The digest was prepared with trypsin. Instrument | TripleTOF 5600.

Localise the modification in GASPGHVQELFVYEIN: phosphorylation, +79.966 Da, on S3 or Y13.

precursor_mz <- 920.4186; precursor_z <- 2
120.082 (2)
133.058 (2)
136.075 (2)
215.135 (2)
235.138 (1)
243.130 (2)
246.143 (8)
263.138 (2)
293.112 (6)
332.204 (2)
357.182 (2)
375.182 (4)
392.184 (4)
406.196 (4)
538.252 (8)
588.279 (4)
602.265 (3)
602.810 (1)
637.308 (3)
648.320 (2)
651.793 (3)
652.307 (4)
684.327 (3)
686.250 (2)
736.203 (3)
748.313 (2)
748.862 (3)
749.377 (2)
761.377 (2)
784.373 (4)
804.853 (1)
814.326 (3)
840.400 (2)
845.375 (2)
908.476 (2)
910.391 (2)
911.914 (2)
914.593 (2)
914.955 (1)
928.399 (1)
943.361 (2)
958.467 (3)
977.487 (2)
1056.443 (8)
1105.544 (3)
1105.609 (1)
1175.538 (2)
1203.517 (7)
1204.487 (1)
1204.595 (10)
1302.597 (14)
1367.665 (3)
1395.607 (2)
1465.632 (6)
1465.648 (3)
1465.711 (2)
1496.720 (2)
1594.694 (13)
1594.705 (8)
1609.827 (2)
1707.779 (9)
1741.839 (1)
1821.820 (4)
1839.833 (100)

On the basis of y4 at 538.252, b10 at 1056.443 and b12 at 1302.597, the site that fits is S3, not Y13. The location is S3: GAS[Phospho]PGHVQELFVYEIN.

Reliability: 0.99
Fragment assignments: 133.058 y1 | 246.143 y2 | 375.182 y3 | 538.252 y4 | 637.308 y5 | 784.373 y6 | 814.326 b8 | 943.361 b9 | 1056.443 b10 | 1203.517 b11 | 602.265 b11²⁺ | 1302.597 b12 | 651.793 b12²⁺ | 1465.648 b13 | 1594.694 b14 | 1707.779 b15 | 357.182 y3-H2O | 588.279 b7-H3PO4 | 845.375 b9-H3PO4 | 958.467 b10-H3PO4 | 1105.544 b11-H3PO4 | 1204.595 b12-H3PO4 | 602.810 b12-H3PO4²⁺ | 1367.665 b13-H3PO4 | 1496.720 b14-H3PO4 | 748.862 b14-H3PO4²⁺ | 1609.827 b15-H3PO4 | 911.914 precursor-NH3²⁺ | 1839.833 precursor | 263.138 int VY | 293.112 int YE | 406.196 int YEI | 120.082 imm F | 136.075 imm Y